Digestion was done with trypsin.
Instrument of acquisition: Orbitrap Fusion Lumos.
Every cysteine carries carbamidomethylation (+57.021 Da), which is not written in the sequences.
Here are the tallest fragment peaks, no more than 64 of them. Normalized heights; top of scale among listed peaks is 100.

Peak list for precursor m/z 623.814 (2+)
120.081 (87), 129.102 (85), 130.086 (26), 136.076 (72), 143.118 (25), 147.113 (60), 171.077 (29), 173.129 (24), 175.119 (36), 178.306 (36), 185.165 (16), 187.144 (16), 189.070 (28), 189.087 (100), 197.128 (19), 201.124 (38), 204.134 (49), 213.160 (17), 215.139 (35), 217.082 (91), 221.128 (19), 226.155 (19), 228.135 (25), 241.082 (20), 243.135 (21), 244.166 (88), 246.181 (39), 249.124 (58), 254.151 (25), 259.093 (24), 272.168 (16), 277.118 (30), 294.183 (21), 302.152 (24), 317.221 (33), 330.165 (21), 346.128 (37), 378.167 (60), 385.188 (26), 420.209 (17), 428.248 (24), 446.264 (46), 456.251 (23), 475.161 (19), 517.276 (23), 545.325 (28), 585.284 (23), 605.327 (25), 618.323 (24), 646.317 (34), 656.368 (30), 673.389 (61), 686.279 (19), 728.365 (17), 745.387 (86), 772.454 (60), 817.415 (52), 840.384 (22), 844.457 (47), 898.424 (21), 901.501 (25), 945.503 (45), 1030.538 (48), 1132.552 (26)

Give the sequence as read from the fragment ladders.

The precursor's neutral mass is 1245.613 Da, given m/z 623.814 and charge 2+.

Reading from the C-terminal end, the y series starts at water plus a proton (19.018):
y1 147.113: +128.095 = K
y2 204.134: +57.021 = G
y3 317.221: +113.087 = L/I
y4 446.264: +129.043 = E
y5 545.325: +99.061 = V
y6 673.389: +128.064 = Q
y7 772.454: +99.065 = V
y8 901.501: +129.047 = E
y9 1030.538: +129.037 = E
The whole peptide (MH+) lies 216.08 above the last y ion, matching a gap (could be D + T, or E + S, in either order)

b ladder, starting at 1.007 for a proton, read from the N-terminus:
b2 217.082: +216.075 = a gap (could be D + T, or E + S, in either order)
b3 346.128: +129.046 = E
b4 475.161: +129.033 = E

Result: <216.075>EEVQVELGK, incomplete where a mass is shown. Any L could be I.

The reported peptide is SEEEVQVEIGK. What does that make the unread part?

- SE: calculated 216.075, observed 216.075
Its calculated mass is 1245.609 Da, and the precursor gives 1245.613.

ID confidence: 99%
Peak identities:
mz,ion
129.10,y1-H2O
130.09,y1-NH3
147.11,y1
189.09,a2
204.13,y2
217.08,b2
317.22,y3
346.13,b3
428.25,y4-H2O
446.26,y4
475.16,b4
545.33,y5
656.37,y6-NH3
673.39,y6
772.45,y7
901.50,y8
1030.54,y9